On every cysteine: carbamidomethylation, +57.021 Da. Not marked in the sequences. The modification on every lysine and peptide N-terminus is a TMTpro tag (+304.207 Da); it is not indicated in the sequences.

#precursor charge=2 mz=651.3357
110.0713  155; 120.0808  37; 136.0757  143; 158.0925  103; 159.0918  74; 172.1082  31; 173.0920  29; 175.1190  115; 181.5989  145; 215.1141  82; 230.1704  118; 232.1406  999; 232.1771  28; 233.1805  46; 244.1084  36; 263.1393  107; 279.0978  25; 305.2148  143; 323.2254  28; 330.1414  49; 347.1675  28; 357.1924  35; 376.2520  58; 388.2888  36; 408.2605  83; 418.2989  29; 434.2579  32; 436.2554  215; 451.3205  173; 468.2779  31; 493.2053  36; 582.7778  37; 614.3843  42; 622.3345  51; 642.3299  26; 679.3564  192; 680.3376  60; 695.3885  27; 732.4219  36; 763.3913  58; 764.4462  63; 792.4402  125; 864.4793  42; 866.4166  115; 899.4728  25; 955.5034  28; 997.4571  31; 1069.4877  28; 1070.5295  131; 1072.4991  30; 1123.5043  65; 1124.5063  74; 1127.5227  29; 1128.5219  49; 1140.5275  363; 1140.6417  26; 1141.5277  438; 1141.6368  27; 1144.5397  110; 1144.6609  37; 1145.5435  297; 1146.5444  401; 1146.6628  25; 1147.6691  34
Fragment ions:
y1 175.1190
y2 232.1406
y3 347.1675
y6 680.3376
y7 866.4166
b1 436.2554
b2 622.3345
b3 679.3564
b4 792.4402
b5 955.5034
b6 1070.5295
y1-NH3 158.0925
y2-NH3 215.1141
y3-NH3 330.1414
y4-NH3 493.2053
a1 408.2605
a4 764.4462
parent-H2O++ 642.3299
WG internal 244.1084
YD internal 279.0978
WGL internal 357.1924
imm Y 136.0757
imm W 159.0918
whole tag 305.2148
Matches:
1. MWGLYDGR (prob. 99%)
Precursor mass error: +0.7 ppm
Matched intensity: 46%
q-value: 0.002
Protein: Cytochrome P450 3A13 (Cyp3a13, Q64464)
Organism: Mus musculus
Measured neutral mass: 1300.657 Da

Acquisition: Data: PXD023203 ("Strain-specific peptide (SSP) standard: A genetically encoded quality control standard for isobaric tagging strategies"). The sample was obtained from Mus musculus. Enzymatic digestion was performed using trypsin. Acquired on Orbitrap Eclipse with HCD.